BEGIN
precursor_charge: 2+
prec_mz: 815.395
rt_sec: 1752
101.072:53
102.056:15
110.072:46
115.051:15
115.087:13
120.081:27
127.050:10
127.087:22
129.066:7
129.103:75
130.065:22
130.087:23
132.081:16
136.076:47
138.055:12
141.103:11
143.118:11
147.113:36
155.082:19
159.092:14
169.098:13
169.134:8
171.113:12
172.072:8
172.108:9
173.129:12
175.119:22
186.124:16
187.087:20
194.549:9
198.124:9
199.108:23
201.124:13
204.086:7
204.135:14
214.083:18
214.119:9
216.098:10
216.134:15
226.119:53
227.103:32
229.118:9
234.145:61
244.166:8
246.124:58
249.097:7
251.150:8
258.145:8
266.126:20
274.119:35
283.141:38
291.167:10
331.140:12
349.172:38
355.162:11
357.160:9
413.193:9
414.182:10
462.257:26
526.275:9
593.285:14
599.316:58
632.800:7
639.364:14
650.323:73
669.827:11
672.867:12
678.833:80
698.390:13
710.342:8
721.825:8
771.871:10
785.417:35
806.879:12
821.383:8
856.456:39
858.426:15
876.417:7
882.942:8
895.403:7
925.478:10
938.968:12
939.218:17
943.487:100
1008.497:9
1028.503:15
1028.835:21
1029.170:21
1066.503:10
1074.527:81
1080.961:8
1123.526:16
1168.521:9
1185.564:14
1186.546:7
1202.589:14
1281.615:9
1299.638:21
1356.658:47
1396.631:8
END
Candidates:
1) SWGPQMSASVHLDSK [90%]
Share of listed intensity explained: 64%
Source protein: Apolipoprotein B-100 (APOB, P04114)
Location: 1460-1474
Order taken from the database: none
Fragment annotation: 101.072 is imm Q, 110.072 is imm H, 127.087 is internal GP-CO, 129.103 is y1-H2O, 130.087 is y1-NH3, 147.113 is y1, 155.082 is internal GP, 159.092 is imm W, 198.124 is internal PQ-CO, 201.124 is internal LD-CO, 216.134 is y2-H2O, 226.119 is internal PQ, 229.118 is internal LD, 234.145 is y2, 246.124 is a2, 251.150 is internal HL, 258.145 is internal ASV, 274.119 is b2, 283.141 is internal GPQ, 331.140 is b3, 349.172 is y3, 357.160 is internal PQM, 414.182 is internal GPQM, 462.257 is y4, 593.285 is y11-NH3++, 599.316 is y5, 632.800 is b12-NH3++, 650.323 is y12++, 669.827 is y13-H2O++, 678.833 is y13++, 698.390 is y6, 771.871 is y14++, 785.417 is y7, 806.879 is prec-NH3++, 856.456 is y8, 925.478 is y9-H2O, 943.487 is y9, 1074.527 is y10, 1168.521 is b11, 1185.564 is y11-NH3, 1202.589 is y11, 1281.615 is b12, 1299.638 is y12, 1356.658 is y13, 1396.631 is b13

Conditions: Species of origin: Homo sapiens. The sample: material: blood plasma. The method of fragmentation was HCD.